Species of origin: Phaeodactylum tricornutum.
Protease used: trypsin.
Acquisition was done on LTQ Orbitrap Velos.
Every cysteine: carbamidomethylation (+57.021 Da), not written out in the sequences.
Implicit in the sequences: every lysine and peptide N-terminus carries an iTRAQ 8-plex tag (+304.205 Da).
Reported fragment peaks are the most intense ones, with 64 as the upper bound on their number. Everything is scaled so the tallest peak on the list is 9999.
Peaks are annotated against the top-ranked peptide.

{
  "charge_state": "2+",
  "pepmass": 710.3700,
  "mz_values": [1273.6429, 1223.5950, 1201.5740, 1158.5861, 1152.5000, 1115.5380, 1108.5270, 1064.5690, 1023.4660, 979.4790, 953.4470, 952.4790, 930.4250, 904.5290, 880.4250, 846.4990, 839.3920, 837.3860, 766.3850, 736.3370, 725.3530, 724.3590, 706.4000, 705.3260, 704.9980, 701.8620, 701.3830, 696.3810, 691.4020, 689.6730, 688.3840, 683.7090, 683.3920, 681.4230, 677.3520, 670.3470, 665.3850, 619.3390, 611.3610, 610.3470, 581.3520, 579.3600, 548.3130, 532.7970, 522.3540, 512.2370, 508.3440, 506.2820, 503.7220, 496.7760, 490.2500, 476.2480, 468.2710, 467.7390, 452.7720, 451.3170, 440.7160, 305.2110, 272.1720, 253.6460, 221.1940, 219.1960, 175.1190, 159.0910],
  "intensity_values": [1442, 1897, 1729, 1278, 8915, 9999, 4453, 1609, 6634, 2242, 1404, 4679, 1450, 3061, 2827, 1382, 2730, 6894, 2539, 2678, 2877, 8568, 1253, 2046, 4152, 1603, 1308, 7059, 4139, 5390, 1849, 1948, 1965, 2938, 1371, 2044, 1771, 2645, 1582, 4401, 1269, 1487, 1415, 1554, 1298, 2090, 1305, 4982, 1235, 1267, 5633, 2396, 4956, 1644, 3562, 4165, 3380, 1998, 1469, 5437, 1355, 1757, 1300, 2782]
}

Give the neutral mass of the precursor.
In daltons, 1418.725, from (m/z − 1.00728) × 2.

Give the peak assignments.
175.1190  y1
305.2110  cleaved tag
467.7390  y8-H2O 2+
468.2710  b1
581.3520  b2
696.3810  b3
701.3830  p-H2O 2+
701.8620  p-NH3 2+
724.3590  y6
839.3920  y7
952.4790  y8
1158.5861  b7

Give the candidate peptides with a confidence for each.
YLDYGEISR
Confidence: 0.95

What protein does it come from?
Uncharacterized protein (PTTT1_LOCUS2700, A0A8J9X2N5), residues 112 to 120.